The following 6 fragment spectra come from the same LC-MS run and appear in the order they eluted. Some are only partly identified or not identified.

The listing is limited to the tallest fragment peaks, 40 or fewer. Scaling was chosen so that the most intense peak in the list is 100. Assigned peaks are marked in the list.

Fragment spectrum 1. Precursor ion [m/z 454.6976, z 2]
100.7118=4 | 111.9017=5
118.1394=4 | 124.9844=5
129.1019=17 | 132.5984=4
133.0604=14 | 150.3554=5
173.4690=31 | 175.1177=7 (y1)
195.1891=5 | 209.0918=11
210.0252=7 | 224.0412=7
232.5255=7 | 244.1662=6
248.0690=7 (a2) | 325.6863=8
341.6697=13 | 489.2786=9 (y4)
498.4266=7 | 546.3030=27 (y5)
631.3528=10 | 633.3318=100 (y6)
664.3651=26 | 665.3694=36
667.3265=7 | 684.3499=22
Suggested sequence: DC(+57.02)SGSVQR
Estimated probability: 85%
Other candidates: none found
Monoisotopic mass: 907.3818 Da; Precursor error: -1.2 ppm

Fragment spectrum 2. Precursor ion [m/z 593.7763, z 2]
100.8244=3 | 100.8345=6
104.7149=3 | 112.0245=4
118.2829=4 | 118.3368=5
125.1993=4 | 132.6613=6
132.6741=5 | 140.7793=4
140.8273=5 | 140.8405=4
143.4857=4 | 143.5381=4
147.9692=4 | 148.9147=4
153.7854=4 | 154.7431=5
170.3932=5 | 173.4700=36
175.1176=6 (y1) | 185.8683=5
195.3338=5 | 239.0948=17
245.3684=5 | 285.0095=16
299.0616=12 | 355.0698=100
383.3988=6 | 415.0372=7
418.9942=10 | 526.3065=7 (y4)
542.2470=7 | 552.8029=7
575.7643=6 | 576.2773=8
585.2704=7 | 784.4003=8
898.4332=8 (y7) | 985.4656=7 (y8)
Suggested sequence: NSSNEETLHR
Estimated probability: 90%
Other candidates: none found
Monoisotopic mass: 1185.5374 Da; Precursor error: +0.5 ppm; Species: Schizosaccharomyces japonicus

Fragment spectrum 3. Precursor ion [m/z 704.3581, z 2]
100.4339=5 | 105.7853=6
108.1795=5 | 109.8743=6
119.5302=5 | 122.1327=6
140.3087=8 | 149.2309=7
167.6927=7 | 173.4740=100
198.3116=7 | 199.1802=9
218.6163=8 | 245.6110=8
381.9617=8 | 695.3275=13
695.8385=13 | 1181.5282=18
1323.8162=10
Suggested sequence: unknown

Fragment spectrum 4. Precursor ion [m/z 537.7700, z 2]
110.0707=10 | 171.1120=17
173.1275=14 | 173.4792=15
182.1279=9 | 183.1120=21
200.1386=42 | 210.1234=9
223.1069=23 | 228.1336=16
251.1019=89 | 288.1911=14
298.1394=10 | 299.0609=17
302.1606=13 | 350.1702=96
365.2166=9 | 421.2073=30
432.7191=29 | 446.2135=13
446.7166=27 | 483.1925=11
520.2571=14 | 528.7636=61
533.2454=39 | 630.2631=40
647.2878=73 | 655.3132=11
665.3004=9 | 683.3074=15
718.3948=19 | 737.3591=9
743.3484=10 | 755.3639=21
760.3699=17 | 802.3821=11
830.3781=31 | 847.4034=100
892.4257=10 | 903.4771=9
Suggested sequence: unknown

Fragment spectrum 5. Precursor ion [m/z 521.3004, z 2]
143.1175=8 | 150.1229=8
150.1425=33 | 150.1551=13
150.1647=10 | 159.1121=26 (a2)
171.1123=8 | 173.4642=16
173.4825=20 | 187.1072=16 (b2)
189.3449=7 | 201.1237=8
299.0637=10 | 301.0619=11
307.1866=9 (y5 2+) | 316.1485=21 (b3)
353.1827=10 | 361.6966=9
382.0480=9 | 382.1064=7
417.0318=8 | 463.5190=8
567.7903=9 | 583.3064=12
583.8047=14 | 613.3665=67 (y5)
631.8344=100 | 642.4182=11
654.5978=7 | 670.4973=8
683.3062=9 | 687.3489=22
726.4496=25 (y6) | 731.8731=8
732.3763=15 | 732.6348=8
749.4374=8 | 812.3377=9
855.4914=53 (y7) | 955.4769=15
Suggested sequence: SVELPEVIR
Estimated probability: 60%
Other candidates: none found

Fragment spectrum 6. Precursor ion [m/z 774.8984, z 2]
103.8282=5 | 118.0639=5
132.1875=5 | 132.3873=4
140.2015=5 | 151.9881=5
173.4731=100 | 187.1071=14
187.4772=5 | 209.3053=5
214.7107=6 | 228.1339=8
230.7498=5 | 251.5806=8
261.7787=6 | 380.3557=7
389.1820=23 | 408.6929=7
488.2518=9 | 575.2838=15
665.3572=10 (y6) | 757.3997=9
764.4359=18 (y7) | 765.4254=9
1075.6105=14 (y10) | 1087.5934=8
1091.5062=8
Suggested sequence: ETENPTIVFVTGNK
Estimated probability: 60%
Other candidates: none found

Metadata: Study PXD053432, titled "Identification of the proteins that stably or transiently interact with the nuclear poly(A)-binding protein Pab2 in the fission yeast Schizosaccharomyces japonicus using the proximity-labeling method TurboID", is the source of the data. Material from Schizosaccharomyces japonicus was analysed. The peptides come from proteins digested with trypsin. Fragment spectra were generated by HCD and measured on Orbitrap Fusion.